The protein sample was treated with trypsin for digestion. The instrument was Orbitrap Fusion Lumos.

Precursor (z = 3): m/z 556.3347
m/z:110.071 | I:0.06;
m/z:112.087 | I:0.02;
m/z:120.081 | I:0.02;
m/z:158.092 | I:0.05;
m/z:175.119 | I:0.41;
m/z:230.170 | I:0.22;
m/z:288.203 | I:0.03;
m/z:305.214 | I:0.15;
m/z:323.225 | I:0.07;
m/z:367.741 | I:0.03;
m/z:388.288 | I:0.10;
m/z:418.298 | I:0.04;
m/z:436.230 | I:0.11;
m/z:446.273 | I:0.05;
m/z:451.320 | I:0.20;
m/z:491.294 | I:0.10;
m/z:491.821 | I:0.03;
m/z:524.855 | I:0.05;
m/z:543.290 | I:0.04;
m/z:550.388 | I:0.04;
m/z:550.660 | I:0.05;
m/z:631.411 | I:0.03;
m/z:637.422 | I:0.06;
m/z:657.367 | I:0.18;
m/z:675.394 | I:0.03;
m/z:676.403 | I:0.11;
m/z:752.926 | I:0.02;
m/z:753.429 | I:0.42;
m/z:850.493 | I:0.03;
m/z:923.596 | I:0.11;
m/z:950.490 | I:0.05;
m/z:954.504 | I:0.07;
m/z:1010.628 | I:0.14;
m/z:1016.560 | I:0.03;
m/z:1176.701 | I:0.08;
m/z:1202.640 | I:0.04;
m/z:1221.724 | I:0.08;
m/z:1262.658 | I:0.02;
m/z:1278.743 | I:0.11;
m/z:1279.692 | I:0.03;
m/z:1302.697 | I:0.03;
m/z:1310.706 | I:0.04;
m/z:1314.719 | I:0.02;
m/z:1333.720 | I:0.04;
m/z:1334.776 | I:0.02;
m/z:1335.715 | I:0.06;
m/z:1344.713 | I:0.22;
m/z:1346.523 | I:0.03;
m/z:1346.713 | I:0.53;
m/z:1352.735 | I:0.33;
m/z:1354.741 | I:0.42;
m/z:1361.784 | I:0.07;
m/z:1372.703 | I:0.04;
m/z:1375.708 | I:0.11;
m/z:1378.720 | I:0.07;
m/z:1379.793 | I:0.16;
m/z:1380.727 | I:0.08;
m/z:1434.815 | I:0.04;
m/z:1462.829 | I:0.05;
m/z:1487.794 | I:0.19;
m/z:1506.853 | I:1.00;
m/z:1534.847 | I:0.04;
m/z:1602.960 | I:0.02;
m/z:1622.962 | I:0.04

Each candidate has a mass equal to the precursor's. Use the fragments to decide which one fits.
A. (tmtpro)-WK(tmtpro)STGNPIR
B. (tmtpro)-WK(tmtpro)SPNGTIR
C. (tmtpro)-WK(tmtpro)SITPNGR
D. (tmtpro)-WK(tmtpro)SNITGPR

B = (tmtpro)-WK(tmtpro)SPNGTIR.

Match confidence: 99%
Fragment matches:
112.087,immonium R-NH3
158.092,y1-NH3
175.119,y1
288.203,y2
305.214,tag ion
446.273,y4
491.294,b1
543.290,y5-NH3
550.660,precursor-NH3+++
657.367,y6
923.596,b2
1010.628,b3
1176.701,y8
1221.724,b5
1278.743,b6
1361.784,b7-H2O
1379.793,b7